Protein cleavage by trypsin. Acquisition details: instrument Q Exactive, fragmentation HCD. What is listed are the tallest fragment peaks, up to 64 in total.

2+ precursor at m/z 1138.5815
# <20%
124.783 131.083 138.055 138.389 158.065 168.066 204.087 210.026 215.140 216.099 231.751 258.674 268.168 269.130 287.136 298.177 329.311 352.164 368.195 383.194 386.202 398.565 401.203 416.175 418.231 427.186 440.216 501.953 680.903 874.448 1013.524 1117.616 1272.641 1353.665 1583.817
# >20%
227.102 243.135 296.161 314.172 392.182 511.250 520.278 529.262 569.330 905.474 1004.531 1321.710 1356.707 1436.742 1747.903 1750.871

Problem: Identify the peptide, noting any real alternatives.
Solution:
- ELASQPDVDGFLVGGASLKPEF	near certain, 99%

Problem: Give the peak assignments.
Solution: {"a_2": 215.140, "internal SQ": 216.099, "internal PE": 227.102, "b_2": 243.135, "internal ASQ": 287.136, "b_3-H2O": 296.161, "b_3": 314.172, "b_4-H2O": 383.194, "y_3": 392.182, "b_4": 401.203, "internal PDVD": 427.186, "internal QPDV": 440.216, "b_5-H2O": 511.250, "y_4": 520.278, "b_5": 529.262, "y_17++": 874.448, "y_9": 905.474, "y_10": 1004.531, "y_11": 1117.616, "y_13": 1321.710, "b_13-H2O": 1353.665, "y_14": 1436.742, "y_17": 1747.903}

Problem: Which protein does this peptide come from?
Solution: Triosephosphate isomerase (TPI1, P60174), residues 220 to 241.

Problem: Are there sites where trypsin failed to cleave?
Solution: It has none.

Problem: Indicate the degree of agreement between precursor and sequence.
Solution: The calculated m/z comes out at 1138.5759, for an error of +4.9 ppm.